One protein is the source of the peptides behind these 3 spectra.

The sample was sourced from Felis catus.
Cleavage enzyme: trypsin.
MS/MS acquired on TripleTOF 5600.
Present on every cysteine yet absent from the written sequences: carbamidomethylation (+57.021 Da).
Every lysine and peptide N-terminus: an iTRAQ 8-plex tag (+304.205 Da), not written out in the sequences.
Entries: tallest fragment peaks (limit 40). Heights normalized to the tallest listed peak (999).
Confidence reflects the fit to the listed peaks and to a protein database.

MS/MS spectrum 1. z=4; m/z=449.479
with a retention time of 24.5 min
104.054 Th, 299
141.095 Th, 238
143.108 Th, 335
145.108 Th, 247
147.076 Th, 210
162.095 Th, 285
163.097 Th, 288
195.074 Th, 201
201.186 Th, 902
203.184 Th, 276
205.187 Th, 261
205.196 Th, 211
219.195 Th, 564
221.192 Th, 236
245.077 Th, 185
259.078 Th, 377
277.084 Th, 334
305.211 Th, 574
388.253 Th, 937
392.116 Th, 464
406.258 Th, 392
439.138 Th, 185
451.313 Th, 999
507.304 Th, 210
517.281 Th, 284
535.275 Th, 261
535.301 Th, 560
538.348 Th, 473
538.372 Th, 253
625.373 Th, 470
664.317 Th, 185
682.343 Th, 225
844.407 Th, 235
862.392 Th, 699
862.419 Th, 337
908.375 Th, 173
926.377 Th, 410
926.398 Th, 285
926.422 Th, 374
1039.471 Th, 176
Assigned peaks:
m/z 451.31: y1
m/z 538.35: y2
m/z 625.37: y3
m/z 406.26: b1
m/z 535.30: b2
m/z 682.34: b3
m/z 926.40: b5
m/z 1039.47: b6
m/z 517.28: b2-H2O
m/z 664.32: b3-H2O
m/z 908.38: b5-H2O
m/z 507.30: a2
m/z 104.05: M immonium
m/z 305.21: whole tag
Rank 1: TEM[Oxidation]EDLMSSK [99%]

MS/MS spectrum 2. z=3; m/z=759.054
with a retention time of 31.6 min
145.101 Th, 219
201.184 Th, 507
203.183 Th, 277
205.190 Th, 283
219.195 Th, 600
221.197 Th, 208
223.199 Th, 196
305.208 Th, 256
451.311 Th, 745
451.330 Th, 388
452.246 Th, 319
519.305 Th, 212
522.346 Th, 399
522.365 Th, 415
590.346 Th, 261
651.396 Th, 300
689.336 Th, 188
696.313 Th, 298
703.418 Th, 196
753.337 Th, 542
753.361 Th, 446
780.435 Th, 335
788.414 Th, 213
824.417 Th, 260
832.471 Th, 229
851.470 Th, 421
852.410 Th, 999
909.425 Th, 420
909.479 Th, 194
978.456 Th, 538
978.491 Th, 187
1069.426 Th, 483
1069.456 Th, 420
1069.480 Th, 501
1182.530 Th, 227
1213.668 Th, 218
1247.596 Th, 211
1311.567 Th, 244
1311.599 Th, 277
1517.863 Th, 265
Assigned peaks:
m/z 451.31: y1
m/z 522.35: y2
m/z 651.40: y3
m/z 780.44: y4
m/z 851.47: y5
m/z 452.25: b1
m/z 696.31: b3
m/z 753.34: b4
m/z 852.41: b5
m/z 909.43: b6
m/z 1069.46: b7
m/z 1182.53: b8
m/z 1311.60: b9
m/z 689.34: b4-CH4SO
m/z 753.36: precursor-NH3 3+
Rank 1: M[Oxidation]EDGVGCLEIAEEAK [99%]

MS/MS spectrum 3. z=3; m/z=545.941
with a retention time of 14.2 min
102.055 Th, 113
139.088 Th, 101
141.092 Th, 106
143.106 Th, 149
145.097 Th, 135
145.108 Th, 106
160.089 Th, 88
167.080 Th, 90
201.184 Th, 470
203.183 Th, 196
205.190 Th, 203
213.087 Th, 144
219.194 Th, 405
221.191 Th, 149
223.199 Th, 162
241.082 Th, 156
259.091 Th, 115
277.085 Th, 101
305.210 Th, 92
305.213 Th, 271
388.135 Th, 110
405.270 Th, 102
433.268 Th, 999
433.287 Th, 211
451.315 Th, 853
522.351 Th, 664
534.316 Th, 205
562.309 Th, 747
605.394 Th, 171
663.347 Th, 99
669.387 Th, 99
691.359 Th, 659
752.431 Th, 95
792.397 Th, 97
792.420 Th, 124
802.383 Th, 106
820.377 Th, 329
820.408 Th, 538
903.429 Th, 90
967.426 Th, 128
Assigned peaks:
m/z 451.32: y1
m/z 522.35: y2
m/z 669.39: y3
m/z 433.27: b1
m/z 562.31: b2
m/z 967.43: b5
m/z 802.38: b4-H2O
m/z 903.43: b5-CH4SO
m/z 405.27: a1
m/z 534.32: a2
m/z 241.08: internal EE-H2O
m/z 259.09: internal EE
m/z 277.09: internal EM[Oxidation]
m/z 388.14: internal EEE
m/z 102.06: E immonium
m/z 305.21: whole tag
Rank 1: QEEEM[Oxidation]M[Oxidation]AK [99%]

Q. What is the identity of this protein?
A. Myosin-9 (MYH9, A0ABI7YXZ1).